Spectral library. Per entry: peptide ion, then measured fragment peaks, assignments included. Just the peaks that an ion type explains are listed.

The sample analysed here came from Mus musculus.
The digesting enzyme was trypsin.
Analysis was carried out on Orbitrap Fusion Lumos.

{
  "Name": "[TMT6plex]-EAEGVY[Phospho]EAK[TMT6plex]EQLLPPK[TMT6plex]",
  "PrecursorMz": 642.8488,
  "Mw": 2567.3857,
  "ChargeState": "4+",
  "MZ": [102.05,216.04,230.17,237.17,285.69,376.28,473.33,559.29,570.38,616.31,687.39,715.38,758.38,822.90],
  "intensity": [0.24,0.29,0.65,0.15,0.68,0.72,0.95,0.17,1.00,0.30,0.15,0.41,0.29,0.27],
  "ann": ["E immonium","Y(ph) immonium","whole tag","y(2)²⁺","y(3)²⁺","y(1)","y(2)","b(3)","y(3)","b(4)","a(5)","b(5)","b(9)²⁺","b(10)²⁺"]
}
How sure: strong, 90%

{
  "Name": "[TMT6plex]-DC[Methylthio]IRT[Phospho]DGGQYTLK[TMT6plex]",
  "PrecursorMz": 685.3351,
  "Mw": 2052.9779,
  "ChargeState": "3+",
  "MZ": [230.17,345.20,376.28,382.19,423.71,481.23,489.36,530.21,590.41,607.28,652.68,679.33,753.47,978.54,995.57,1110.60],
  "intensity": [0.16,0.04,0.14,0.05,0.09,0.13,0.09,0.09,0.11,0.04,1.00,0.07,0.08,0.05,0.12,0.05],
  "ann": ["whole tag","b(1)","y(1)","b(4)²⁺","b(5)-H3PO4²⁺","b(6)-H3PO4²⁺","y(2)","b(6)²⁺","y(3)","b(3)","precursor-H3PO4³⁺","precursor-H2O³⁺","y(4)","y(7)-NH3","y(7)","y(8)"]
}
How sure: very strong, 99%